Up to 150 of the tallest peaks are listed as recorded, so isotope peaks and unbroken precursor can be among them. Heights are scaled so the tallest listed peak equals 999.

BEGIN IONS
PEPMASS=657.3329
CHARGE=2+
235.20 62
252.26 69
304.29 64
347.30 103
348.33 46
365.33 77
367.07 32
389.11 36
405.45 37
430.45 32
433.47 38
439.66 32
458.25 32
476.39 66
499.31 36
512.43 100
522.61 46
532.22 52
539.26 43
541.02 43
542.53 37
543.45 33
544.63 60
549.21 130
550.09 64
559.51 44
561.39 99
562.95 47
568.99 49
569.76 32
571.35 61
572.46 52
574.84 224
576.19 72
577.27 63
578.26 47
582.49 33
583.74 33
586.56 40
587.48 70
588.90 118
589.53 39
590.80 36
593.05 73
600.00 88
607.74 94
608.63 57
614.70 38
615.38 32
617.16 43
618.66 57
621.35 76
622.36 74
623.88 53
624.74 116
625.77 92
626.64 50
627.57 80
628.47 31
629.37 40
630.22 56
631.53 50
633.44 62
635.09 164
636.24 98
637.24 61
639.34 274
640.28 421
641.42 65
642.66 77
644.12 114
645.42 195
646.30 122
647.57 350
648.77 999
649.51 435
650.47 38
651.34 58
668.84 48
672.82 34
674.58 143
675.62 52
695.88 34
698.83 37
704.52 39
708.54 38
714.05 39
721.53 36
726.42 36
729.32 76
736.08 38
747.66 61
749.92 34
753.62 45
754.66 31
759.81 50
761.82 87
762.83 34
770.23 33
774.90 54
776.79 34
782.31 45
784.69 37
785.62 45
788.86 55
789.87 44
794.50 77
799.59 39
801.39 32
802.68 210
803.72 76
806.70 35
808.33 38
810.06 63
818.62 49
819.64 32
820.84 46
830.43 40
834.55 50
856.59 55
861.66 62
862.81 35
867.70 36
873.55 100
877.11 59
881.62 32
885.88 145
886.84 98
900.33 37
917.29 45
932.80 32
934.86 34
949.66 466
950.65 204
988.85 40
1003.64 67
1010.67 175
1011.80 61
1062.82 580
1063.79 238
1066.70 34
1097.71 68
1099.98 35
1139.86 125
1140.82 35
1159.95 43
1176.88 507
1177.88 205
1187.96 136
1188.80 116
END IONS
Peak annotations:
mz,ion
304.29,y2
433.47,y3
561.39,y4
674.58,y5
802.68,y6
949.66,y7
1062.82,y8
1176.88,y9
252.26,b2
365.33,b3
512.43,b4
640.28,b5
753.62,b6
881.62,b7
1010.67,b8
1139.86,b9
347.30,b3-18
648.77,precursor-18(2+)
641.42,b5 M+1
675.62,y5 M+1
803.72,y6 M+1
950.65,y7 M+1
1011.80,b8 M+1
1063.79,y8 M+1
1140.82,b9 M+1
1177.88,y9 M+1
Top candidate: HNLFQLQEER
Conf.: 99%
PTMs: none | Precursor mass error: -0.9 ppm | Explained intensity: 39% | Protein match: Proteasome subunit beta (SELMODRAFT_266913, D8R370) | Location: 71-80 | Species: Selaginella moellendorffii | Precursor neutral mass: 1312.651 Da | Stretches of unproven order: none

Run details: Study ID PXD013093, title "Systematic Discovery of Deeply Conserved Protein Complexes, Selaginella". Sample origin: Selaginella moellendorffii. The sample: run type: fraction series; material: green tissue; extract: native protein extract, size exclusion chromatography; fraction: SEC fraction 12. Digestion was done with trypsin. These spectra were measured on Orbitrap Fusion Lumos. Fragment tolerance: 0.5 m/z.